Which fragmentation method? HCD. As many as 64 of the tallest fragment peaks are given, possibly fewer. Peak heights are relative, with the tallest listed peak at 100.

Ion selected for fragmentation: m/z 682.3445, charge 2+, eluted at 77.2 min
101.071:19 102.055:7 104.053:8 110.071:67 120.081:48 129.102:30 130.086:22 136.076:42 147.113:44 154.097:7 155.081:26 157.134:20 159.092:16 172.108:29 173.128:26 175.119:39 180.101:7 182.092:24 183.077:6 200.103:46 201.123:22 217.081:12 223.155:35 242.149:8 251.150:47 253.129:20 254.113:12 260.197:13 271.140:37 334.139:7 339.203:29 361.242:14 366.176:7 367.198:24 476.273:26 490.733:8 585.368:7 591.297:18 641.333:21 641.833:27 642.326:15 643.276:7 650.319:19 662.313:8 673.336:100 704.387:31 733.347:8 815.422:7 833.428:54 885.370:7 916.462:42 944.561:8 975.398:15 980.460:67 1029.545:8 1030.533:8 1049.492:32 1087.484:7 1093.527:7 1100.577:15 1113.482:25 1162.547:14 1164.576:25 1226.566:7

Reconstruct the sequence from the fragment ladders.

For precursor m/z 682.3445 and charge 2+: neutral mass 1362.674 Da.

Start at 19.018 (water plus a proton) and follow the y series from the C-terminus:
y1 147.113: +128.095 = K
y2 260.197: +113.084 = L/I
y3 361.242: +101.045 = T
y4 476.273: +115.031 = D
y5 591.297: +115.024 = D
y6 704.387: +113.090 = L/I
y7 833.428: +129.041 = E
y8 980.460: +147.032 = M(+15.99)
y9 1093.527: +113.067 = L/I
y10 1164.576: +71.049 = A
MH+ minus the last y ion: 199.11 = possibly A + Q (order not shown)

b ladder, starting at 1.007 for a proton, read from the N-terminus:
b2 200.103: +199.096 = possibly A + Q (order not shown)
b3 271.140: +71.037 = A

Partial sequence: [gap 199.096]ALM[+15.9949]ELDDTLK. Any L could be I.

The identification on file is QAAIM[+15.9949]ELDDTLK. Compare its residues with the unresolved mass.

199.096 = QA (calculated 199.096)
The peptide's calculated mass is 1362.670 Da.

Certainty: 99%
Assigned peaks: a1 101.071, imm. E 102.055, imm. M 104.053, y1-H2O 129.102, y1-NH3 130.086, y1 147.113, a2 172.108, b2-H2O 182.092, b2-NH3 183.077, b2 200.103, internal DT 217.081, b3-H2O 253.129, b3-NH3 254.113, y2 260.197, b3 271.140, y3 361.242, b4-NH3 367.198, y4 476.273, y8++ 490.733, y5 591.297, b6-NH3 643.276, p-H2O++ 673.336, y6 704.387, y7-H2O 815.422, y7 833.428, y8-CH4SO 916.462, y8 980.460, y9-CH4SO 1029.545, y9 1093.527, y10-CH4SO 1100.577, y10 1164.576